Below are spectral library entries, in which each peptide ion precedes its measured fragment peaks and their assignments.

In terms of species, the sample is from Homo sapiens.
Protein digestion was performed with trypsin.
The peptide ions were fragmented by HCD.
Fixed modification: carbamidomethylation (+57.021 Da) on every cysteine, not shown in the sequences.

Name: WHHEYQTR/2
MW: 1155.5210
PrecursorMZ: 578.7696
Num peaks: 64
110.072 28 imm. H
110.079 1
112.088 1 imm. R-NH3
120.082 3
129.103 11
130.066 4
130.087 3
136.076 5 imm. Y
137.105 2
137.117 9
138.067 1
147.113 5
155.127 5
156.078 1
158.093 3 y1-NH3
159.078 1
159.092 18 imm. W
166.062 10
170.061 3
175.119 10 y1
185.128 2
195.089 11
224.118 19
249.100 3 int. HE-H2O
258.100 1
262.140 1
266.160 1
267.108 4 int. HE
275.126 5 int. HH
276.167 3 y2
279.127 4
284.171 1
296.151 8 a2
303.122 1
307.119 23
324.146 80 b2
404.228 3 y3
412.164 1 int. HEY-H2O
417.200 27 y6 2+
430.174 1 int. HEY
432.165 1
443.194 5 b3-H2O
461.204 7 b3
468.211 5
477.220 1 y7-NH3 2+
485.729 30 y7 2+
488.310 3
490.721 1
496.721 8
502.724 5
504.722 2
517.230 2
546.772 1
556.258 1
561.249 9
567.289 17 y4
569.767 5 precursor-H2O 2+
570.257 30 precursor-NH3 2+
696.332 33 y5
706.344 1
816.362 5 y6-NH3
817.378 1
833.391 100 y6
970.452 4 y7
Confidence: 99%

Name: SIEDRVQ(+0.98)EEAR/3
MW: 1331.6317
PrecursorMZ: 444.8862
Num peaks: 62
112.088 2 imm. R-NH3
114.067 1
115.087 2
116.071 1
128.108 9
149.045 7
155.118 1
158.093 4 y1-NH3
167.056 2
171.150 1
173.129 100 a2
175.120 11 y1
185.166 2
201.124 8 b2
225.043 2
227.066 1
229.131 3 y2-NH3
241.082 1
246.157 43 y2
255.110 2
324.988 4
341.019 22
342.998 3
359.029 56
366.141 3
375.199 6 y3
383.169 1 int. EDR-H2O
401.179 4 int. EDR
429.089 2
436.218 1 y7-NH3 2+
436.719 1
437.214 1
483.222 1
486.232 1 y4-H2O
493.732 2 y8-NH3 2+
500.248 2 int. EDRV
502.246 26 y8 2+
504.243 9 y4
514.263 1 int. IEDR
557.761 20 y9-H2O 2+
566.767 79 y9 2+
601.292 2 b5
611.280 2
615.268 2
623.308 3 y10 2+
629.291 5
633.286 7 y5
643.307 3
675.370 2
730.337 2
732.355 6 y6
740.323 2
741.315 1
758.334 7
841.373 1
859.376 4
869.366 3
887.377 13
930.421 1
940.408 1
958.415 4
976.429 1
Confidence: 99%

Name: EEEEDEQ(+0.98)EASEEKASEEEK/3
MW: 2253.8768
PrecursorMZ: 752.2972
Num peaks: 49
129.066 4
129.102 9 y1-H2O
140.397 4
147.113 10 y1
176.598 4
182.783 4
186.078 4
195.076 25
213.087 33
217.082 5 int. SE
231.098 37 a2
231.115 4
241.082 97 b2-H2O
245.076 20 int. ED
258.145 9 y2-H2O
259.092 51 b2
276.156 9 y2
294.953 7
295.010 7
352.112 9
356.109 22 int. EED-H2O
370.125 30 b3-H2O
374.117 6 int. EED
405.575 6
405.623 8
449.133 6
463.149 6
560.153 8
583.265 26 y10 2+
618.783 34 y11 2+
661.951 8
674.301 9 y6-H2O
683.305 36 y12 2+
738.827 10 y13-H2O 2+
739.315 8 y13-NH3 2+
747.823 47 y13 2+
803.343 23 y14-H2O 2+
812.350 48 y14 2+
820.385 8
860.859 9 y15-H2O 2+
869.860 100 y15 2+
925.373 9 y16-H2O 2+
934.383 48 y16 2+
949.442 10 y8
980.892 11
989.895 11 y17-H2O 2+
990.396 23 y17-NH3 2+
998.902 36 y17 2+
1165.528 9 y10
Confidence: 99%

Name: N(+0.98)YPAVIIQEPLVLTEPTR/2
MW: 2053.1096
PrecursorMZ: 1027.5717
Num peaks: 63
115.088 4
120.082 5
136.076 4 imm. Y
141.103 8 int. PA-CO
154.217 4
159.296 4
169.098 72 int. PA
169.111 7
175.120 8 y1
185.165 4
186.124 13
211.145 6 int. PL
215.279 4
224.521 4
226.155 4
240.172 5
251.105 7 a2
256.562 4
268.167 100 int. PAV
279.098 4 b2
353.256 24
373.222 29 y3
376.152 19 b3
378.442 4
381.251 52 int. PAVI
383.196 6
391.802 4
401.069 4
419.193 5 a4
429.180 5 b4-H2O
447.190 35 b4
466.342 5
478.271 6
494.337 21 int. PAVII
502.264 7 y4
518.262 21 a5
546.258 64 b5
551.276 4
603.307 6 y5
622.394 20 int. PAVIIQ
631.351 5 a6
659.346 33 b6
711.200 4
716.401 29 y6
717.393 17
751.441 9
772.426 6 b7
815.458 6 y7
888.503 8 y16 2+
889.013 18
951.551 6
951.740 5
1025.607 81 y9
1154.641 41 y10
1264.698 6 y11-H2O
1265.671 8 y11-NH3
1282.712 54 y11
1395.789 54 y12
1397.777 20
1508.849 27 y13
1509.875 36
1510.856 18
1679.908 6
Confidence: 99%